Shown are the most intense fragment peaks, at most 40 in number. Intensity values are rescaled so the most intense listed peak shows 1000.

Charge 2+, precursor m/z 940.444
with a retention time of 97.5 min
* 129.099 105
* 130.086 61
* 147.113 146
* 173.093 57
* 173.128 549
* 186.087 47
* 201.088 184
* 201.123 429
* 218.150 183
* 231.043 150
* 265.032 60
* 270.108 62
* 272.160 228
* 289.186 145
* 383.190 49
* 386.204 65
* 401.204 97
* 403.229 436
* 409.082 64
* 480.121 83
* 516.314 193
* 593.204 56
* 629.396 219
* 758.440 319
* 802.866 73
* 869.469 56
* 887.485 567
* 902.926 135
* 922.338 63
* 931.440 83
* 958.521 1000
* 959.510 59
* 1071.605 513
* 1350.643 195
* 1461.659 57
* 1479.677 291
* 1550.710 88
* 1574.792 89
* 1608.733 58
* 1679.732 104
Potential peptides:
1. SIAEC(+305.07)LAEELINAAK | 90%
Elemental formula: C77H130N20O30S2 | Theoretical neutral mass: 1878.8703 Da | Intensity explained: 82% | Species: Sordaria macrospora | Neutral mass: 1878.873 Da
Annotation: {"147.113": "y1", "218.150": "y2", "289.186": "y3", "403.229": "y4", "516.314": "y5", "629.396": "y6", "758.440": "y7", "887.485": "y8", "958.521": "y9", "1071.605": "y10", "1479.677": "y11", "1608.733": "y12", "201.123": "b2", "272.160": "b3", "401.204": "b4", "130.086": "y1-NH3", "386.204": "y4-NH3", "869.469": "y8-H2O", "1461.659": "y11-H2O", "383.190": "b4-H2O", "173.128": "a2", "931.440": "p-H2O++", "173.093": "int(AE-CO)", "186.087": "int(NA)", "201.088": "int(AE)", "593.204": "int(C(+305.07)LA)"}

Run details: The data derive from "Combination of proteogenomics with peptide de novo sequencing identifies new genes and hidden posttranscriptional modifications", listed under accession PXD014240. Derived from Sordaria macrospora. Conditions of this sample: strain: R19027 (wild type); genotype: wild type; genome: PRJNA391581; material: mycelium; time: 7 days; medium: BMM liquid medium; method: trypsin digestion, pH 8. Protein cleavage by trypsin.